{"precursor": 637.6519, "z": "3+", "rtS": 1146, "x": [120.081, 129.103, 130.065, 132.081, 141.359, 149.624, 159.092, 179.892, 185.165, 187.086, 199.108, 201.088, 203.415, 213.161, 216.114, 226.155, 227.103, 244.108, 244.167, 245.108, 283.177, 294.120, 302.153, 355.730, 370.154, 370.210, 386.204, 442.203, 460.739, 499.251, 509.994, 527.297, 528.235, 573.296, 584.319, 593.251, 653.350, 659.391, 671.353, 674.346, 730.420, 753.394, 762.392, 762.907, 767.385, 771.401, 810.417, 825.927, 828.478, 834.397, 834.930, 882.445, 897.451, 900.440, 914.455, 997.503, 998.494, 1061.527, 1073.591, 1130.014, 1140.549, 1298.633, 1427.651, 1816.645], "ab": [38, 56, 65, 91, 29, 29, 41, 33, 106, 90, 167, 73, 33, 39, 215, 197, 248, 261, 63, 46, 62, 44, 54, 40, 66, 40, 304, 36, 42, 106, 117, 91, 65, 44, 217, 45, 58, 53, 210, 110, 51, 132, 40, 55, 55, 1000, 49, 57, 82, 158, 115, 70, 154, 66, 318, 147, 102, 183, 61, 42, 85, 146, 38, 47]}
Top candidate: GWSGPKPGFPEPTNNTPK
Match confidence: 0.99
Not ruled out: n/a
Molecular formula: C87H127N23O26; Monoisotopic mass: 1909.9323 Da; Error: +0.8 ppm; Source protein: Double-stranded RNA-binding protein Staufen homolog 2 (STAU2, Q9NUL3); Protein's organism: Homo sapiens; Order not shown by the fragments: G1-W2, S3-G4, P5-K6, P7-G8, N14-T16, P17-K18
Marked peaks: 120.081 (imm F) | 129.103 (y1-18) | 159.092 (imm W) | 199.108 (internal-PT) | 216.114 (a2) | 226.155 (y2-18) | 227.103 (internal-PE) | 244.108 (b2) | 244.167 (y2) | 283.177 (internal-GPK) | 302.153 (internal-PGF) | 370.154 (b4-18) | 370.210 (internal-SGPK) | 386.204 (y7(2+)) | 499.251 (y9(2+)) | 527.297 (internal-PKPGF) | 573.296 (y5) | 674.346 (y6) | 753.394 (y7-18) | 762.392 (y14(2+)) | 767.385 (b8) | 771.401 (y7) | 834.397 (b16(2+)) | 882.445 (y8-18) | 900.440 (y8) | 914.455 (b9) | 997.503 (y9) | 1140.549 (b11) | 1298.633 (y12)

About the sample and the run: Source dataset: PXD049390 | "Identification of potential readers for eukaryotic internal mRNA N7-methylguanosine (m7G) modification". Sample from Homo sapiens. The sample: strain: HepG2; material: cell lysate; extract: biotinylated RNA probe streptavidin pull-down; fraction: gel band 05. Digestion enzyme: trypsin. The measurements were made on Orbitrap Fusion Lumos.